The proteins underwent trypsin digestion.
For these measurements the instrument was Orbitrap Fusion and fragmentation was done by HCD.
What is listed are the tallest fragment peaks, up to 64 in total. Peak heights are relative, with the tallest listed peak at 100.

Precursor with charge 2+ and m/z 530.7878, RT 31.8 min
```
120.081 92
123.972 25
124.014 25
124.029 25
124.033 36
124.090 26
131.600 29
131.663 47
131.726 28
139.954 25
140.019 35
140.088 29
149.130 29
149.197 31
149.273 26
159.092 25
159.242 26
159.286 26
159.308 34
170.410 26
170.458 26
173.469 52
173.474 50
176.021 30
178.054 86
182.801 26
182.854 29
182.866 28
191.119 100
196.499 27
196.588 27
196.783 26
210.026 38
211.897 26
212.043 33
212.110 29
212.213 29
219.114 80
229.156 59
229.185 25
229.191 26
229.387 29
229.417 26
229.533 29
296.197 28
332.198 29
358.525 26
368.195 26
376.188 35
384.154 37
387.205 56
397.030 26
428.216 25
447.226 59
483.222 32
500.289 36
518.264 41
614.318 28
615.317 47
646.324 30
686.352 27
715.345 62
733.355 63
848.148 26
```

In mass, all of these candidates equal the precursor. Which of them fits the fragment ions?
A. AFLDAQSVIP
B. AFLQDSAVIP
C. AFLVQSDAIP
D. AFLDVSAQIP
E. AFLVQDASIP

It's A: AFLDAQSVIP.

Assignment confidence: near certain, 99%
Peak assignments:
- 229.156: y_2
- 219.114: b_2
- 332.198: b_3
- 447.226: b_4
- 518.264: b_5
- 646.324: b_6
- 733.355: b_7
- 715.345: b_7-H2O
- 191.119: a_2
- 376.188: internal FLD
- 428.216: internal LDAQ
- 120.081: imm F